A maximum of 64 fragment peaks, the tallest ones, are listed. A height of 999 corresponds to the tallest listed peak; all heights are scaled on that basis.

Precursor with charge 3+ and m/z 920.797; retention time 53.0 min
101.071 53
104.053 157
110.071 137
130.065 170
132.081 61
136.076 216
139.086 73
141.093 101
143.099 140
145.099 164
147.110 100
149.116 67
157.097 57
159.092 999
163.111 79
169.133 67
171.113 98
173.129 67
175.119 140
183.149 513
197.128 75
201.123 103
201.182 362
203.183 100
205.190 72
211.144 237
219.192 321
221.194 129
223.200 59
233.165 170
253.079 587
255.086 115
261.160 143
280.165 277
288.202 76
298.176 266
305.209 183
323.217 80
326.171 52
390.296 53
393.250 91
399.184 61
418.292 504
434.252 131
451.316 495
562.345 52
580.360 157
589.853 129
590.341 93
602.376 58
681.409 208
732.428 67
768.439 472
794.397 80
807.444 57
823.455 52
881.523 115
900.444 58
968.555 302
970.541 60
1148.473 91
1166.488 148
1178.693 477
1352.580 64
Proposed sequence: FLADGSTGDSSQWMVPISISTEK(itraq8)
Confidence: 0.90
PTMs: an iTRAQ 8-plex tag on K23; Calculated mass: 2759.3631 Da; Matched intensity: 43%; Species: Penaeus vannamei; Neutral mass: 2759.369 Da
Fragment ions: 101.071 = imm(Q), 104.053 = imm(M), 159.092 = imm(W), 233.165 = a(2), 261.160 = b(2), 280.165 = internal-PIS-H2O, 298.176 = internal-PIS, 451.316 = y(1), 562.345 = y(2)-H2O, 580.360 = y(2), 589.853 = y(8)^2+, 681.409 = y(3), 768.439 = y(4), 881.523 = y(5), 968.555 = y(6), 1166.488 = b(12), 1178.693 = y(8), 1352.580 = b(13)

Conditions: The sample was sourced from Penaeus vannamei. Sample conditions: material: hepatopancreas; treatment: white spot syndrome virus infection; time: 12 h post infection. enzyme=trypsin. The instrument used was Q Exactive HF.